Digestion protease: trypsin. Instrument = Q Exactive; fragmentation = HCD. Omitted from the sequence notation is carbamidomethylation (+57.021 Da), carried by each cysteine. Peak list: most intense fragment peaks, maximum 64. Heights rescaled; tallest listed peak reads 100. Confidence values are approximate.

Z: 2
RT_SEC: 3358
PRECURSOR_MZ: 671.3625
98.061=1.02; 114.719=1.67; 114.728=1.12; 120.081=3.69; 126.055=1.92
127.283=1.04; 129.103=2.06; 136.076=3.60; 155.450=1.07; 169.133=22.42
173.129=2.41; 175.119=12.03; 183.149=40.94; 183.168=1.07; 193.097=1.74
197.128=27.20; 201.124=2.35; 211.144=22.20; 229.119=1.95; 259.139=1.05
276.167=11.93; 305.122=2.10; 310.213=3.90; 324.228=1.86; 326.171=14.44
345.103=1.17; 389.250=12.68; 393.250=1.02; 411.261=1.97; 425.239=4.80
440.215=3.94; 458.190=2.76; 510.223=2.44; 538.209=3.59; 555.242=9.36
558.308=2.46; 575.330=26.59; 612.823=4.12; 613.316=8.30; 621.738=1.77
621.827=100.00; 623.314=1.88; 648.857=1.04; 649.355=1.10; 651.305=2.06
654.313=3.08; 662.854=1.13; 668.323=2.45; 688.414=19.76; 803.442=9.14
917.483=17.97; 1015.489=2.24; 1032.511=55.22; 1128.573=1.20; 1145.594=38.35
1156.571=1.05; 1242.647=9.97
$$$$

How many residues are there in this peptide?
Number of residues: 11.

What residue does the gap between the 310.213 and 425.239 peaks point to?
Measured gap 115.026 versus residue mass 115.027: a match to aspartate (D).

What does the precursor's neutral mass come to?
Multiplying (m/z − 1.00728) by 2 gives a neutral mass of 1340.710 Da.

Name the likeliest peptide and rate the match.
VPLDNDIWLTR (prob. 0.99)

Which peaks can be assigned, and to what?
169.133 → a2
175.119 → y1
183.149 → int. PL-CO
197.128 → b2
201.124 → int. LD-CO
211.144 → int. PL
229.119 → int. LD
259.139 → y2-NH3
276.167 → y2
310.213 → b3
326.171 → int. PLD
345.103 → int. DND
389.250 → y3
425.239 → b4
440.215 → int. PLDN
458.190 → int. LDND
555.242 → int. PLDND
558.308 → y4-NH3
575.330 → y4
612.823 → y10-H2O^2
613.316 → y10-NH3^2
621.827 → y10^2
654.313 → b6
662.854 → precursor-NH3^2
668.323 → int. PLDNDI
688.414 → y5
803.442 → y6
917.483 → y7
1015.489 → y8-NH3
1032.511 → y8
1128.573 → y9-NH3
1145.594 → y9
1242.647 → y10

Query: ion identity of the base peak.
It is y10^2 at m/z 621.827: the last 10 residues (PLDNDIWLTR), charge 2+.